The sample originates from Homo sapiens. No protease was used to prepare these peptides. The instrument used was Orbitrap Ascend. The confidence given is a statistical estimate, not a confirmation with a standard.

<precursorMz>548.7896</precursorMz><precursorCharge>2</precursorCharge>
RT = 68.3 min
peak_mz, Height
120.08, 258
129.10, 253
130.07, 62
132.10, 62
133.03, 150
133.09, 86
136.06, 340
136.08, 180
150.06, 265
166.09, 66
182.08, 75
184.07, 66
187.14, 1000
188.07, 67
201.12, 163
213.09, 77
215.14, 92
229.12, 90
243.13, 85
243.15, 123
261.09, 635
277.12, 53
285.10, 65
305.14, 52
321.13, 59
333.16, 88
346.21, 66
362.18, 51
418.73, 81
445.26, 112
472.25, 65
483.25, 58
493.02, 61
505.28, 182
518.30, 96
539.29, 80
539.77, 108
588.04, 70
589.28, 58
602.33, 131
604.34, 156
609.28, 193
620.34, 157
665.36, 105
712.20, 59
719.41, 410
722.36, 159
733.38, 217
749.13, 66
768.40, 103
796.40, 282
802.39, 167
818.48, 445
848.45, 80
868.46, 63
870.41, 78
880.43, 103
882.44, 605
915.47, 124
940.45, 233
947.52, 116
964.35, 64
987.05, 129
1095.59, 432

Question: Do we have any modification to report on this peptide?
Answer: No, none to report.

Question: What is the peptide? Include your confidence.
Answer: TINKYVVEM
How sure: 99%
Next best: n/a

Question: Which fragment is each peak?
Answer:
* 150.06 = y1
* 768.40 = y6
* 882.44 = y7
* 215.14 = b2
* 620.34 = b5
* 719.41 = b6
* 818.48 = b7
* 947.52 = b8
* 261.09 = y2-H2O
* 602.33 = b5-H2O
* 187.14 = a2
* 201.12 = int(VE-CO)
* 229.12 = int(VE)
* 243.15 = int(NK)
* 505.28 = int(NKYV)
* 136.08 = Imm-Y

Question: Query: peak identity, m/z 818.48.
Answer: m/z 818.48, ion b7, the first 7 residues (TINKYVV), charge 1+.

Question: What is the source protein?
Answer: Fibronectin type-III domain-containing protein 3A (FNDC3A, Q9Y2H6), residues 595 to 603.